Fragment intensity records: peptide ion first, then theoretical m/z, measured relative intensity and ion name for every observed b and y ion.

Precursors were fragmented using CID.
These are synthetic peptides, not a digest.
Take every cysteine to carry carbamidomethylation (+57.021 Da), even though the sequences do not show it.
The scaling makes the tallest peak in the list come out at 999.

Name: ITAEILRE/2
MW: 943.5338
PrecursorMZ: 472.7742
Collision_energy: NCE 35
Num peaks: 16
148.06 55 y(1)
215.14 319 b(2)
286.18 28 b(3)
304.16 180 y(2)
365.71 83 y(6)^2
399.25 361 b(7)^2
415.22 153 b(4)
416.23 125 y(7)^2
417.25 319 y(3)
528.30 139 b(5)
530.33 222 y(4)
641.39 97 b(6)
659.37 194 y(5)
730.41 999 y(6)
797.49 166 b(7)
831.46 153 y(7)

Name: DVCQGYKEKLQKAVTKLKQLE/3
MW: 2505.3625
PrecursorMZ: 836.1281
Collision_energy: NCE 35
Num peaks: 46
259.15 55 y(4)^2
261.14 36 y(2)
375.13 73 b(3)
389.20 36 y(3)
426.19 73 b(7)^2
479.80 18 y(8)^2
503.19 18 b(4)
515.32 55 y(9)^2
517.30 91 y(4)
554.76 36 b(9)^2
560.21 73 b(5)
579.37 73 y(10)^2
611.30 73 b(10)^2
630.38 218 y(5)
643.40 73 y(11)^2
675.33 109 b(11)^2
699.94 91 y(12)^2
723.28 109 b(6)
739.38 563 b(12)^2
758.48 273 y(6)
763.99 55 y(13)^2
774.90 545 b(13)^2
824.43 363 b(14)^2
828.51 55 y(14)^2
851.37 36 b(7)
859.52 254 y(7)
874.95 164 b(15)^2
892.55 127 y(15)^2
939.00 291 b(16)^2
958.59 999 y(8)
974.09 127 y(16)^2
980.41 109 b(8)
995.54 418 b(17)^2
1002.60 200 y(17)^2
1029.63 400 y(9)
1059.59 509 b(18)^2
1066.63 109 y(18)^2
1108.51 127 b(9)
1123.62 236 b(19)^2
1146.64 236 y(19)^2
1157.73 145 y(10)
1180.16 200 b(20)^2
1221.59 73 b(10)
1285.78 36 y(11)
1349.65 55 b(11)
1548.78 18 b(13)

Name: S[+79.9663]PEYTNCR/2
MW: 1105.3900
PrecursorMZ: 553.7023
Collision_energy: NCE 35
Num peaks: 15
175.12 70 y(1)
265.06 140 b(2)
275.62 20 y(4)^2
335.15 150 y(2)
357.16 20 y(5)^2
394.10 280 b(3)
421.68 100 y(6)^2
449.19 330 y(3)
470.20 240 y(7)^2
550.24 30 y(4)
658.21 70 b(5)
713.30 999 y(5)
772.25 40 b(6)
842.35 110 y(6)
932.29 50 b(7)

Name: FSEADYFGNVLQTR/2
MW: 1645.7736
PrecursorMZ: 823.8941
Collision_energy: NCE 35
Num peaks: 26
276.17 130 y(2)
364.15 20 b(3)
404.23 270 y(3)
435.19 50 b(4)
517.31 569 y(4)
549.29 20 y(9)^2
550.21 130 b(5)
616.38 160 y(5)
642.32 20 y(11)^2
706.84 70 y(12)^2
713.28 220 b(6)
730.42 190 y(6)
750.36 40 y(13)^2
787.44 999 y(7)
860.35 230 b(7)
917.37 90 b(8)
934.51 889 y(8)
1031.41 60 b(9)
1097.57 410 y(9)
1130.48 250 b(10)
1212.60 280 y(10)
1243.56 190 b(11)
1283.64 150 y(11)
1371.62 150 b(12)
1412.68 20 y(12)
1472.67 50 b(13)

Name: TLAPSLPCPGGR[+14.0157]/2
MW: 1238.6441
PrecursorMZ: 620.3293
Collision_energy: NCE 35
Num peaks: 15
215.14 30 b(2)
286.18 50 b(3)
400.23 40 y(4)
470.26 10 b(5)
477.74 999 y(9)^2
513.26 390 y(10)^2
560.26 10 y(5)
569.81 20 y(11)^2
583.34 270 b(6)
657.31 480 y(6)
770.40 30 y(7)
840.43 20 b(8)
857.43 20 y(8)
954.48 200 y(9)
1025.52 30 y(10)

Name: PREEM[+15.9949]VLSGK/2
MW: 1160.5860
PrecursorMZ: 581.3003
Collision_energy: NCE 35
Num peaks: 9
204.13 166 y(2)
291.17 666 y(3)
404.25 333 y(4)
512.25 333 b(4)
532.77 166 y(9)^2
758.35 333 b(6)
871.43 999 b(7)
958.47 333 b(8)
1015.49 666 b(9)

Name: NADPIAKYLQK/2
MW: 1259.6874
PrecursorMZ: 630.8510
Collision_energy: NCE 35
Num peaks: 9
275.17 10 y(2)
388.26 20 y(3)
538.31 999 y(9)^2
551.32 70 y(4)
573.83 90 y(10)^2
710.38 40 b(7)
873.45 10 b(8)
986.53 30 b(9)
1114.59 50 b(10)

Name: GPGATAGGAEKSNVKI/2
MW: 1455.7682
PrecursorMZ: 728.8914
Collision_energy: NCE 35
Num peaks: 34
212.10 10 b(3)
260.20 150 y(2)
283.14 90 b(4)
359.27 30 y(3)
384.19 60 b(5)
455.22 80 b(6)
473.31 40 y(4)
501.78 20 y(10)^2
512.25 40 b(7)
537.30 20 y(11)^2
549.76 60 b(13)^2
560.34 140 y(5)
569.27 30 b(8)
587.82 140 y(12)^2
599.30 150 b(14)^2
623.34 90 y(13)^2
640.30 40 b(9)
651.85 120 y(14)^2
663.34 589 b(15)^2
688.44 190 y(6)
700.38 60 y(15)^2
769.35 110 b(10)
817.48 120 y(7)
888.51 90 y(8)
897.44 160 b(11)
945.54 220 y(9)
984.47 90 b(12)
1002.56 629 y(10)
1073.59 380 y(11)
1098.52 180 b(13)
1174.64 250 y(12)
1197.59 999 b(14)
1245.68 10 y(13)
1302.70 50 y(14)

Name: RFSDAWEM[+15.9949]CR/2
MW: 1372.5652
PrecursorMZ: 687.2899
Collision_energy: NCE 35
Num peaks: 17
335.15 10 y(2)
434.68 30 y(6)^2
482.18 100 y(3)
492.19 10 y(7)^2
506.24 999 b(4)
520.22 30 b(8)^2
577.27 40 b(5)
611.23 30 y(4)
763.35 90 b(6)
797.31 20 y(5)
868.34 789 y(6)
892.39 260 b(7)
983.37 20 y(7)
1039.43 50 b(8)
1070.40 20 y(8)
1199.46 30 b(9)
1217.47 40 y(9)

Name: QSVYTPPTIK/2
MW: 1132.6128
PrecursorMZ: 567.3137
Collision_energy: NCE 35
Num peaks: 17
216.10 40 b(2)
260.20 20 y(2)
315.17 70 b(3)
410.23 40 y(7)^2
458.30 40 y(4)
459.77 40 y(8)^2
478.23 40 b(4)
503.28 30 y(9)^2
555.35 999 y(5)
579.28 20 b(5)
656.40 350 y(6)
676.33 20 b(6)
819.46 300 y(7)
874.43 50 b(8)
918.53 110 y(8)
987.51 40 b(9)
1005.56 30 y(9)

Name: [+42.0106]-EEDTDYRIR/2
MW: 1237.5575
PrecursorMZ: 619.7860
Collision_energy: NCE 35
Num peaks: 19
175.12 10 y(1)
288.20 80 y(2)
301.10 10 b(2)
304.19 999 y(4)^2
361.70 30 y(5)^2
412.22 609 y(6)^2
416.13 20 b(3)
444.30 30 y(3)
469.74 230 y(7)^2
517.18 40 b(4)
532.73 20 b(8)^2
534.26 480 y(8)^2
607.37 120 y(4)
722.39 30 y(5)
795.27 10 b(6)
823.44 10 y(6)
938.47 10 y(7)
951.37 90 b(7)
1064.45 80 b(8)

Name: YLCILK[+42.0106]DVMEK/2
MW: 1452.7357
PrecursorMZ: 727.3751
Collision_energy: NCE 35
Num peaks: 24
276.16 190 y(2)
277.15 140 b(2)
407.20 420 y(3)
437.19 460 b(3)
452.74 20 y(7)^2
474.75 20 b(7)^2
506.26 150 y(4)
524.28 10 b(8)^2
550.27 210 b(4)
589.80 999 b(9)^2
621.29 719 y(5)
645.84 80 y(10)^2
654.32 40 b(10)^2
663.35 390 b(5)
791.40 849 y(6)
833.46 470 b(6)
904.48 989 y(7)
948.49 150 b(7)
1017.56 619 y(8)
1047.55 549 b(8)
1177.60 749 y(9)
1178.59 649 b(9)
1290.68 10 y(10)
1307.64 310 b(10)

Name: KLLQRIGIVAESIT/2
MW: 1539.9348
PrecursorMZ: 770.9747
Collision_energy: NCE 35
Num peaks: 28
320.18 10 y(3)
355.27 40 b(3)
461.81 50 b(8)^2
483.33 20 b(4)
511.35 100 b(9)^2
520.26 30 y(5)
546.87 50 b(10)^2
593.84 50 y(11)^2
611.39 380 b(11)^2
619.33 40 y(6)
639.43 110 b(5)
650.39 30 y(12)^2
654.90 639 b(12)^2
706.93 50 y(13)^2
711.45 999 b(13)^2
732.41 40 y(7)
752.51 430 b(6)
809.54 60 b(7)
902.52 20 y(9)
922.62 230 b(8)
1021.69 280 b(9)
1058.62 40 y(10)
1092.73 110 b(10)
1186.68 50 y(11)
1221.77 80 b(11)
1299.76 50 y(12)
1308.80 20 b(12)
1412.85 60 y(13)